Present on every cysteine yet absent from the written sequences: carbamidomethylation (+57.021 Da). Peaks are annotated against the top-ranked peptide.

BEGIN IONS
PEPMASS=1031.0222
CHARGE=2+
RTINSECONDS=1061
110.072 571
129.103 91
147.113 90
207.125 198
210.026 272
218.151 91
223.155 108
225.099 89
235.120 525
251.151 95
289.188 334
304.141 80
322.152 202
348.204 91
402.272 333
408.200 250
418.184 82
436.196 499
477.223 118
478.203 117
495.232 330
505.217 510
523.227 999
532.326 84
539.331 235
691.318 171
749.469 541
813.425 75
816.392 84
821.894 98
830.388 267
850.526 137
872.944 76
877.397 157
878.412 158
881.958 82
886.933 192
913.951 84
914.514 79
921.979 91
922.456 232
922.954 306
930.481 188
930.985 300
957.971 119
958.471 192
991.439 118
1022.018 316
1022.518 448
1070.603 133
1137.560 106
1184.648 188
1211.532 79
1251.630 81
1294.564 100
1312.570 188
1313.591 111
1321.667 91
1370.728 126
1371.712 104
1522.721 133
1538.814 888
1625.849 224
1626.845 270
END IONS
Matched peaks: y1 +K = 147.113, y2 +A = 218.151, y3 +A = 289.188, y4 +I = 402.272, y5 +H = 539.331, y7 +PL = 749.469, y10 +GYT = 1070.603, y11 +N = 1184.648, y12 +W = 1370.728, y14 +PA = 1538.814, y15 +S = 1625.849, y15^2 = 813.425, y16^2 +H = 881.958, y17^2 +P = 930.481, b5 = 436.196, b6 +S = 523.227, b8 +PA = 691.318, b9 +W = 877.397, b10 +N = 991.439, b12 +GY = 1211.532, b13 +T = 1312.570, b15 +PL = 1522.721, b16^2 +H = 830.388, b17^2 +I = 886.933, b18^2 +A = 922.456, b19^2 +A = 957.971, y1-H2O = 129.103, y16-H2O^2 = 872.944, y17-NH3^2 = 921.979, b5-H2O = 418.184, b6-H2O = 505.217, b13-H2O = 1294.564, b17-NH3^2 = 878.412, a5 = 408.200, a6 = 495.232, precursor-H2O^2 = 1022.018, precursor-NH3^2 = 1022.518, internal PH-CO = 207.125, internal LH-CO = 223.155, internal HS = 225.099, internal PH = 235.120, internal LH = 251.151, internal SPH-H2O = 304.141, internal SPH = 322.152, internal PLH = 348.204, internal PLHIA = 532.326, H immonium = 110.072, b18^2 M+1 = 922.954, y17^2 M+1 = 930.985, b19^2 M+1 = 958.471, y15 M+1 = 1626.845
ID: GGSPHSPAWNGYTPLHIAAK
Match confidence: 0.99
Modified residues: none | Molecular formula: C94H137N27O26 | Theoretical neutral mass: 2060.0228 Da | Intensity explained: 89% | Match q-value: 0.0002 | Observed mass: 2060.030 Da

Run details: Protease used: trypsin. Data were collected on Q Exactive Plus.